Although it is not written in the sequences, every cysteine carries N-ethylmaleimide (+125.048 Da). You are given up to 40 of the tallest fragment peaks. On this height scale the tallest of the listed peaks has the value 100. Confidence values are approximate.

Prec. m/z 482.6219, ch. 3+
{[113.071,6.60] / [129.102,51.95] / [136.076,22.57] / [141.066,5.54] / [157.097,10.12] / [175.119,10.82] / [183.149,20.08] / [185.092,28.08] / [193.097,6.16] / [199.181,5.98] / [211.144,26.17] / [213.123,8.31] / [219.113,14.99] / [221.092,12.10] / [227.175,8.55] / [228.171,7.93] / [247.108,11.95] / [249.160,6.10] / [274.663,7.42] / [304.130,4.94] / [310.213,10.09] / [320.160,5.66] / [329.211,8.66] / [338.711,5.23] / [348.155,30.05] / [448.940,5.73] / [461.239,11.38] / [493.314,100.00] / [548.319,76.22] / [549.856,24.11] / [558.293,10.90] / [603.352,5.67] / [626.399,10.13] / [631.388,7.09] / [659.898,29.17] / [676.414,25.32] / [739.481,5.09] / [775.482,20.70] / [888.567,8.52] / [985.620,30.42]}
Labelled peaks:
175.119,y1 +R
548.319,y4 +PYL
274.663,y4++
676.414,y5 +K
338.711,y5++
775.482,y6 +V
888.567,y7 +L
985.620,y8 +P
493.314,y8++
549.856,y9++ +L
631.388,y10++ +Y
659.898,y11++ +G
185.092,b2 +(+26.02)-TG
348.155,b3 +Y
461.239,b4 +L
558.293,b5 +P
157.097,a2
320.160,a3
183.149,internal LP-CO
193.097,internal GY-CO
211.144,internal LP
221.092,internal GY
228.171,internal VK
310.213,internal PLV
136.076,imm. Y
Ranked matches: {"(+26.02)-TGYLPLVKPYLR": "80%", "none of these": "20%"}
Measured neutral mass: 1444.844 Da

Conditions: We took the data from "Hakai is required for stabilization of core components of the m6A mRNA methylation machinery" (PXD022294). Taxonomy: Drosophila melanogaster. Sample conditions: strain: S2R+; material: cells; genotype: control knockdown (lacZ dsRNA). Protease used: trypsin. Spectra were recorded on Q Exactive Plus using HCD fragmentation.